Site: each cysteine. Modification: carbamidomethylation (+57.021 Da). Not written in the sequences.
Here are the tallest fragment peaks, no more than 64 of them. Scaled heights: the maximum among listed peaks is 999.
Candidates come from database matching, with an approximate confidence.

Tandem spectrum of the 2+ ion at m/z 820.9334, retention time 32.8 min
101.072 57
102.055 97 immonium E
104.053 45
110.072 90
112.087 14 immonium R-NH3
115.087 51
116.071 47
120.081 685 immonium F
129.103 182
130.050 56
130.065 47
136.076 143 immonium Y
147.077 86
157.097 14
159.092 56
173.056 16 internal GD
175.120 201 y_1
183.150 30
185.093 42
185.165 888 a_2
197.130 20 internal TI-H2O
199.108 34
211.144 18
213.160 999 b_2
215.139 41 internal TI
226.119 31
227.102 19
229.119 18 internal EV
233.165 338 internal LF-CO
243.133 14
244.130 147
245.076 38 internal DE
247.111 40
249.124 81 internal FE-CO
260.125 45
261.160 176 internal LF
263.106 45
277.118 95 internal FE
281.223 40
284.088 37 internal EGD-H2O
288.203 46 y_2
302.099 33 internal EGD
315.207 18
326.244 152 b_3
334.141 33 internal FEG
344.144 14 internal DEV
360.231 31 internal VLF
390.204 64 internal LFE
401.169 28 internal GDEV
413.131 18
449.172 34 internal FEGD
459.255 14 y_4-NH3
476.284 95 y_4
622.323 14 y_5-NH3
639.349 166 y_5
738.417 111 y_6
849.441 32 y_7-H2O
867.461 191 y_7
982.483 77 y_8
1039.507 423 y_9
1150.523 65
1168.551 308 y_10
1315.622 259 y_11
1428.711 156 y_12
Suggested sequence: LVLFEGDEVYSTIR [99%]
PTMs: none
Precursor error: +4.0 ppm
Explained intensity: 82%
Order not fixed by the main ion series: L1-V2, S11-T12

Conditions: The biological source of the sample is Homo sapiens. The sample: strain: EBV-transformed B-lymphoblastoid cell line; material: cells; medium: RPMI with 10% fetal calf serum; extract: HLA-DQ bound peptides, anti-DQ affinity purification and acid elution; method: nano-LC C18, Q Exactive data-dependent acquisition, positive mode. The spectra were recorded with HCD fragmentation.